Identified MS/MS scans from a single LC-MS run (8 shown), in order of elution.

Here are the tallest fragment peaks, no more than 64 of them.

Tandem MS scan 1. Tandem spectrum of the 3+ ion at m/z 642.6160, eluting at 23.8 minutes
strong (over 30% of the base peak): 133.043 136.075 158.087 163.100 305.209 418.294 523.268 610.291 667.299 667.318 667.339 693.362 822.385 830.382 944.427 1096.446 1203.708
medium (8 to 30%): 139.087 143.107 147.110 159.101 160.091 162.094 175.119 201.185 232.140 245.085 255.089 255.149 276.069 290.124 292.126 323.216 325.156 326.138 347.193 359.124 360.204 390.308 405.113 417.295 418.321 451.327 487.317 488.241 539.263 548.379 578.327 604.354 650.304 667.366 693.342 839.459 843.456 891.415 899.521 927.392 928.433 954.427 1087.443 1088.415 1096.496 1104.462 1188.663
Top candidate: [iTRAQ8plex]-IC[Carbamidomethyl]DEC[Carbamidomethyl]NYGSYQGR
Estimated confidence: 99%
Runners-up: none
Ion assignments: 133.043 imm C(cam), 136.075 imm Y, 175.119 y1+, 232.140 y2+, 325.156 y6-H2O++, 360.204 y3+, 390.308 a1+, 418.294 b1+, 523.268 y4+, 578.327 b2+, 610.291 y5+, 667.318 y6+, 693.362 b3+, 822.385 b4+, 830.382 y7+, 927.392 y8-NH3+, 944.427 y8+, 1087.443 y9-NH3+, 1104.462 y9+

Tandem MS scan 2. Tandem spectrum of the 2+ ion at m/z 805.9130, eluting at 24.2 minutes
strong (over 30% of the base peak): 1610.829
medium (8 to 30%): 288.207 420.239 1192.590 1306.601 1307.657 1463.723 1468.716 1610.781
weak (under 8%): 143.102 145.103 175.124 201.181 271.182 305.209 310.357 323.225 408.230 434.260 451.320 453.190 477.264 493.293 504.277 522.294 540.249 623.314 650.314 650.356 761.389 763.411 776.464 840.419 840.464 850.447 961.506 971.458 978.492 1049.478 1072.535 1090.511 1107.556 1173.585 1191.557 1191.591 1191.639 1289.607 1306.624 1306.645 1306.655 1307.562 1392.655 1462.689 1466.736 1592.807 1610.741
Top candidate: [iTRAQ8plex]-DTELSQESELR
Estimated confidence: 99%
Runners-up: none
Ion assignments: 271.182 y2-NH3+, 288.207 y2+, 420.239 b1+, 493.293 a2+, 504.277 y4+, 761.389 y6+, 763.411 b4+, 850.447 b5+, 961.506 y8+, 978.492 b6+, 1072.535 y9-H2O+, 1090.511 b7-NH3+, 1107.556 b7+, 1173.585 y10-H2O+, 1191.591 y10+, 1306.601 b9-NH3+, 1610.829 precursor+

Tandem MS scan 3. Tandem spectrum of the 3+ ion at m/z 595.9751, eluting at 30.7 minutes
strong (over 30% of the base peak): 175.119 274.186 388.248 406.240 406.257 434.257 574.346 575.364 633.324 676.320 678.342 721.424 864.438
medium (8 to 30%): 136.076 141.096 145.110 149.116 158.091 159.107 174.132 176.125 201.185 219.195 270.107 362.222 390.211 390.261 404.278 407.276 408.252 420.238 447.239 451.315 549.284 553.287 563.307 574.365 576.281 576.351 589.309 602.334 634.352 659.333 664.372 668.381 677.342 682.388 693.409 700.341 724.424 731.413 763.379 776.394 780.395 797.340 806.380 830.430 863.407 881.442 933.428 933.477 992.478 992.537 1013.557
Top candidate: [iTRAQ8plex]-EDAGEVTFSLGNSR
Estimated confidence: 99%
Runners-up: none
Ion assignments: 158.091 y1-NH3+, 175.119 y1+, 406.257 a1+, 434.257 b1+, 549.284 b2+, 633.324 y6+, 659.333 b4-H2O+, 677.342 b4+, 763.379 y7-NH3+, 780.395 y7+, 806.380 b5+, 881.442 y8+

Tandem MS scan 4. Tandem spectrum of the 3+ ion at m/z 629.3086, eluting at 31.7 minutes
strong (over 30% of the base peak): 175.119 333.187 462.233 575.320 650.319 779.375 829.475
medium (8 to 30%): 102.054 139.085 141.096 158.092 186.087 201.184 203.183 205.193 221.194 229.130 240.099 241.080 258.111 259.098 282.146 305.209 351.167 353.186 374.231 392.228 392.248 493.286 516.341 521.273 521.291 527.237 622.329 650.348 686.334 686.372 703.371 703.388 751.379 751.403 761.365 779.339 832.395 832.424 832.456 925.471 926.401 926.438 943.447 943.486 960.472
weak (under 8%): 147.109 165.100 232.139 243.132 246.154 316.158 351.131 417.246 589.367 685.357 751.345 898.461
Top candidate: [iTRAQ8plex]-SEEEFQEQLESAR
Estimated confidence: 99%
Runners-up: none
Ion assignments: 102.054 imm E, 158.092 y1-NH3+, 175.119 y1+, 229.130 y2-NH3+, 243.132 int(LE), 246.154 y2+, 316.158 y3-NH3+, 333.187 y3+, 392.248 b1+, 462.233 y4+, 493.286 a2+, 521.291 b2+, 575.320 y5+, 622.329 a3+, 650.319 b3+, 685.357 y6-H2O+, 686.334 y6-NH3+, 703.371 y6+, 751.379 a4+, 761.365 b4-H2O+, 779.375 b4+, 832.424 y7+, 926.438 b5+, 943.447 y8-NH3+, 960.472 y8+

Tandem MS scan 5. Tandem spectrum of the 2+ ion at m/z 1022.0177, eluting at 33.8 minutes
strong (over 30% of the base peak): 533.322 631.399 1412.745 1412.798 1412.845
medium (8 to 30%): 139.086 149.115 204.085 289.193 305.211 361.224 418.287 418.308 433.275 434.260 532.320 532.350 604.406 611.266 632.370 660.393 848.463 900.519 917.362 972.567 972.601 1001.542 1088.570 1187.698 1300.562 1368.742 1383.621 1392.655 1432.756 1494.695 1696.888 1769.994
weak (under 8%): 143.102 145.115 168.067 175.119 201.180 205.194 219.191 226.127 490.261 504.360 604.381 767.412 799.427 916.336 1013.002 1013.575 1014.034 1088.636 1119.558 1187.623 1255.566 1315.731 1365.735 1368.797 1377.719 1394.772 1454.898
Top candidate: [iTRAQ8plex]-QVQGAEISSIDEFC[Carbamidomethyl]R
Estimated confidence: 90%
Runners-up: none
Ion assignments: 175.119 y1+, 305.211 intact tag, 433.275 b1+, 532.350 b2+, 611.266 y4+, 660.393 b3+, 1013.002 precursor-H2O++, 1013.575 b7-NH3+, 1187.623 b9-NH3+, 1255.566 y10+, 1383.621 y12+, 1432.756 b11+

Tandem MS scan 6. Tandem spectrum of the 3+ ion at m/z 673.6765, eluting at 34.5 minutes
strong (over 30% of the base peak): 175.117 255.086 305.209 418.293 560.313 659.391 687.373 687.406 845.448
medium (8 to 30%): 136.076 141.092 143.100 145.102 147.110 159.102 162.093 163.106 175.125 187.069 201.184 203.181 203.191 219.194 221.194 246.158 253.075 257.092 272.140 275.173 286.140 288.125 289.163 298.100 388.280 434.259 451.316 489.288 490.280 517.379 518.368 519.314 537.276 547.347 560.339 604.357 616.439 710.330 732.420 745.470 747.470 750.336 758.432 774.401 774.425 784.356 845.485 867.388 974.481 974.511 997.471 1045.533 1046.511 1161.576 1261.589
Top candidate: [iTRAQ8plex]-ELGQGSFGMVYEGNAR
Estimated confidence: 90%
Runners-up: none
Ion assignments: 136.076 imm Y, 175.117 y1+, 246.158 y2+, 434.259 b1+, 547.347 b2+, 604.357 b3+, 732.420 b4+, 784.356 y15-H2O++

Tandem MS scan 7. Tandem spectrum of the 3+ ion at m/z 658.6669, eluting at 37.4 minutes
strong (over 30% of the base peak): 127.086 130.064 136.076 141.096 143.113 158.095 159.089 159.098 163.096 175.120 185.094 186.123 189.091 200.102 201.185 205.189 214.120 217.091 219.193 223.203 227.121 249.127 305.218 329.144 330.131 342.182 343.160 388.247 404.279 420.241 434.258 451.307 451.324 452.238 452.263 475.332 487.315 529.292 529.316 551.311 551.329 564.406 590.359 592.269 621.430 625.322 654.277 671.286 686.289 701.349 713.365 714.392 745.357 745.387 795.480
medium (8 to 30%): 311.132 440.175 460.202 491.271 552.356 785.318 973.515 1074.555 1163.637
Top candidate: [iTRAQ8plex]-M[Oxidation]VYWTDISEPSIGR
Estimated confidence: 90%
Runners-up: none
Ion assignments: 136.076 imm Y, 158.095 y1-NH3+, 175.120 y1+, 529.316 y5+, 551.311 b2+, 714.392 b3+, 745.387 y7+, 973.515 y9+, 1074.555 y10+

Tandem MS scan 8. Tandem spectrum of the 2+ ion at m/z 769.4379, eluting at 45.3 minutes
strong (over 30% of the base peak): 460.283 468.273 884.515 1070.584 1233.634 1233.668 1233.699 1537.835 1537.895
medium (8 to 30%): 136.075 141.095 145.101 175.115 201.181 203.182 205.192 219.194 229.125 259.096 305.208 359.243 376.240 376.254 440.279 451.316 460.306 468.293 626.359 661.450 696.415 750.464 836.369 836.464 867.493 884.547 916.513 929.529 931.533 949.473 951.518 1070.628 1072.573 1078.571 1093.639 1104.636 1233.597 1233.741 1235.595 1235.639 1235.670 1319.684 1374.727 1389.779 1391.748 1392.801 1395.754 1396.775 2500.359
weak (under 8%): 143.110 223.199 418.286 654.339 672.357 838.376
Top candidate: [iTRAQ8plex]-YWPVLDTALR
Estimated confidence: 90%
Runners-up: none
Ion assignments: 136.075 imm Y, 175.115 y1+, 305.208 intact tag, 359.243 y3+, 440.279 a1+, 460.283 y4+, 468.273 b1+, 626.359 a2+, 654.339 b2+, 867.493 y8-NH3+, 884.515 y8+, 1070.584 y9+, 1078.571 b6+

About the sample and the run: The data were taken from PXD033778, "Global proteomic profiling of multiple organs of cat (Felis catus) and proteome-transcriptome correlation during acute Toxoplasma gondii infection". Sample source (organism): Felis catus. Sample details: time: 7 days post-infection. The sample was digested using trypsin. Recorded on TripleTOF 5600.